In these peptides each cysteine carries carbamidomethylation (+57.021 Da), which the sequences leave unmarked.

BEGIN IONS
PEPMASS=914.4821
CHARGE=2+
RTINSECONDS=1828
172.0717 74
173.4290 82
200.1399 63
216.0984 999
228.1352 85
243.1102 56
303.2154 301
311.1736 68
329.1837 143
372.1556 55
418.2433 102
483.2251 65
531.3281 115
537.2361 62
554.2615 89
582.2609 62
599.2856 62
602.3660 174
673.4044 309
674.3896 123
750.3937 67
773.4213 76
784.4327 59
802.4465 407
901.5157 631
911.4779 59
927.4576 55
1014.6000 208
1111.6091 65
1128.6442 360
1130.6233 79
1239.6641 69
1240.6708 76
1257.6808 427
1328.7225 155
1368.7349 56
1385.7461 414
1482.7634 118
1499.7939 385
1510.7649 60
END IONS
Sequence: TNINGAENIVEAAIDRK
P(correct): 99%
Other possibilities: n/a
Calculated mass: 1826.9486 Da
Explained intensity: 89%
Bonds covered: 14 of 16
Protein match: UDP-N-acetylglucosamine 4,6-dehydratase (pseB, D5RFG3)
Observed mass: 1826.950 Da
Stretches of unproven order: T1-N2, R16-K17
Fragment matches:
int NG 172.0717
int NI-CO 200.1399
b2 216.0984
int NI 228.1352
int NGA 243.1102
y2 303.2154
b3-H2O 311.1736
b3 329.1837
int NGAE 372.1556
y3 418.2433
b5-NH3 483.2251
y4 531.3281
b6-NH3 554.2615
y5 602.3660
y6 673.4044
y14++ 750.3937
y7-H2O 784.4327
y7 802.4465
y8 901.5157
b9 927.4576
y9 1014.6000
y10-NH3 1111.6091
y10 1128.6442
y11-NH3 1240.6708
y11 1257.6808
y12 1328.7225
y13 1385.7461
y14-NH3 1482.7634
y14 1499.7939

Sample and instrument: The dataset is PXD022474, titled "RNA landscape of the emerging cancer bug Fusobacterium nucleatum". The origin of the sample is Fusobacterium nucleatum subsp. nucleatum ATCC 23726. Sample conditions: strain: ATCC 23726. Digestion: trypsin. Spectra were acquired by HCD fragmentation; the instrument was Orbitrap Fusion.